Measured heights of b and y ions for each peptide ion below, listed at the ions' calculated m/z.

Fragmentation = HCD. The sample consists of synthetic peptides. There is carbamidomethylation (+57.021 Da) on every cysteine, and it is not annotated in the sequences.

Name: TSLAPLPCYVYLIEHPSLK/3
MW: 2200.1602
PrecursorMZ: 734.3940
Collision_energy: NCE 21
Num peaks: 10
189.0870 7 b2
302.1711 19 b3
373.2082 23 b4
444.2816 2 y4
581.3406 1 y5
809.9185 20 y13^2
866.4606 2 y14^2
914.9869 100 y15^2
950.5055 22 y16^2
1007.0475 9 y17^2

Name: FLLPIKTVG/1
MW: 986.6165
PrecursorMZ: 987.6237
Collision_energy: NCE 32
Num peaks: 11
261.1598 54 b2
374.2438 23 b3
404.2504 66 y4
471.2966 24 b4
517.3344 6 y5
584.3807 10 b5
614.3872 100 y6
712.4756 9 b6
727.4713 18 y7
813.5233 43 b7
912.5917 24 b8

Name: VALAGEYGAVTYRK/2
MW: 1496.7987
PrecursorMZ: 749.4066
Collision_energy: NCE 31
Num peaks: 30
147.1128 3 y1
171.1128 63 b2
284.1969 69 b3
303.2139 6 y2
355.2340 14 b4
397.7296 1 y7^2
412.2554 4 b5
466.2773 8 y3
479.2613 8 y8^2
541.2980 10 b6
543.7825 3 y9^2
567.3250 31 y4
572.2933 21 y10^2
607.8118 46 y11^2
664.3539 52 y12^2
666.3933 23 y5
676.3539 3 b13^2
699.8724 27 y13^2
704.3614 4 b7
737.4304 17 y6
761.3828 3 b8
794.4519 80 y7
832.4199 3 b9
957.5153 76 y8
1086.5579 29 y9
1143.5793 100 y10
1214.6165 68 y11
1327.7004 17 y12
1351.7004 1 b13
1398.7375 3 y13

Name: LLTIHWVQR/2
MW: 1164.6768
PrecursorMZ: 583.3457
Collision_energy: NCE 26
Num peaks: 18
175.1190 12 y1
227.1754 36 b2
303.1775 9 y2
328.2231 36 b3
363.1957 41 y5^2
402.2459 19 y3
419.7378 24 y6^2
441.3072 4 b4
470.2616 100 y7^2
526.8036 37 y8^2
578.3661 14 b5
588.3253 59 y4
725.3842 100 y5
764.4454 4 b6
838.4683 31 y6
863.5138 3 b7
939.5159 74 y7
991.5724 4 b8

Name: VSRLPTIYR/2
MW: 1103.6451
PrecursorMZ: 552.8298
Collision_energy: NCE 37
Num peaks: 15
175.1190 100 y1
187.1077 16 b2
325.1870 8 y5^2
338.1823 8 y2
343.2088 25 b3
451.2664 12 y3
456.2929 9 b4
459.7796 6 y7^2
503.2956 10 y8^2
552.3140 68 y4
649.3668 97 y5
654.3933 29 b6
762.4509 45 y6
767.4774 30 b7
930.5407 18 b8

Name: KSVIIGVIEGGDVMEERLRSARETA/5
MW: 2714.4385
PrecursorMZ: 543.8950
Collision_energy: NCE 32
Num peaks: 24
315.2027 2 b3
396.8863 1 y10^3
428.2867 10 b4
483.5807 2 y12^3
516.6035 24 y13^3
530.3045 3 y9^2
541.3708 4 b5
554.9458 3 y14^3
573.9529 10 y15^3
592.9601 86 y16^3
594.8258 3 y10^2
598.3923 24 b6
635.9743 100 y17^3
659.3471 1 y11^2
673.6690 45 y18^3
697.4607 29 b7
706.6918 3 y19^3
724.8674 2 y12^2
725.6989 9 y20^3
774.4016 2 y13^2
810.5447 4 b8
860.4258 1 y15^2
888.9365 4 y16^2
953.4578 3 y17^2

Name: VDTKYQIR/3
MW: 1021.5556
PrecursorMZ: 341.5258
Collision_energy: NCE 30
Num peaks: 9
175.1190 11 y1
215.1026 2 b2
288.2030 6 y2
354.2136 16 y5^2
404.7374 15 y6^2
416.2616 24 y3
462.2509 9 y7^2
579.3250 100 y4
707.4199 20 y5

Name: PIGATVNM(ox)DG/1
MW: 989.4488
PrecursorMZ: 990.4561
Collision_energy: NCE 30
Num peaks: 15
211.1441 35 b2
268.1656 50 b3
338.1017 42 y3
339.2027 100 b4
440.2504 93 b5
452.1446 97 y4
539.3188 57 b6
551.2130 17 y5
652.2607 19 y6
653.3617 36 b7
723.2978 7 y7
780.3193 17 y8
800.3971 10 b8
893.4033 6 y9
915.4241 22 b9

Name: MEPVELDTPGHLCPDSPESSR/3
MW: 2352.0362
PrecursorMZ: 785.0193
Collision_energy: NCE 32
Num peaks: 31
175.1190 10 y1
261.0904 49 b2
262.1510 4 y2
349.1830 15 y3
358.1431 8 b3
437.6987 5 y8^2
457.2115 5 b4
478.2256 3 y4
517.7140 3 y9^2
575.2784 21 y5
586.2542 4 b5
642.7855 21 y11^2
662.3104 85 y6
671.2962 6 y12^2
699.3382 7 b6
719.8226 98 y13^2
770.3464 60 y14^2
777.3373 11 y7
827.8599 32 y15^2
874.3901 100 y8
884.4020 50 y16^2
948.9233 93 y17^2
998.4575 32 y18^2
1034.4208 65 y9
1046.9839 41 y19^2
1147.5048 38 y10
1284.5637 6 y11
1341.5852 7 y12
1438.6379 33 y13
1539.6857 3 y14
1654.7125 2 y15